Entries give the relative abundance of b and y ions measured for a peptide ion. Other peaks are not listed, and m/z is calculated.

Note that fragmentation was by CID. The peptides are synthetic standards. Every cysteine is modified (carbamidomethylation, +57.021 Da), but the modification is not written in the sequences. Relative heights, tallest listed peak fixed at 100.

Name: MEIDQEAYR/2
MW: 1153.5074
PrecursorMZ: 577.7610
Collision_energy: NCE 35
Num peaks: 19
175.1190 21 y1
261.0904 61 b2
333.6639 3 y5^2
338.1823 37 y2
374.1744 23 b3
391.1774 3 y6^2
409.2194 16 y3
447.7194 17 y7^2
489.2014 16 b4
512.2407 11 y8^2
538.2620 29 y4
617.2599 12 b5
666.3206 21 y5
746.3026 10 b6
781.3475 57 y6
817.3397 10 b7
894.4316 100 y7
980.4030 54 b8
1023.4742 11 y8

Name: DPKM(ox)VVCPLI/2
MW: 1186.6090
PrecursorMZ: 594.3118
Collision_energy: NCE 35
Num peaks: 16
245.1860 2 y2
341.1819 1 b3
342.2387 30 y3
343.6807 5 b6^2
423.6960 2 b7^2
472.2224 17 b8^2
488.2173 2 b4
502.2694 45 y4
528.7645 100 b9^2
536.7983 6 y9^2
601.3378 2 y5
686.3542 51 b6
700.4062 1 y6
846.3848 53 b7
847.4416 24 y7
1056.5216 5 b9

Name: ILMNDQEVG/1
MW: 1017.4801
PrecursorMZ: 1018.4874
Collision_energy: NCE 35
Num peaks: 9
358.2159 1 b3
472.2588 8 b4
587.2858 9 b5
661.2787 4 y6
715.3444 11 b6
792.3193 16 y7
844.3869 48 b7
905.4033 1 y8
943.4553 100 b8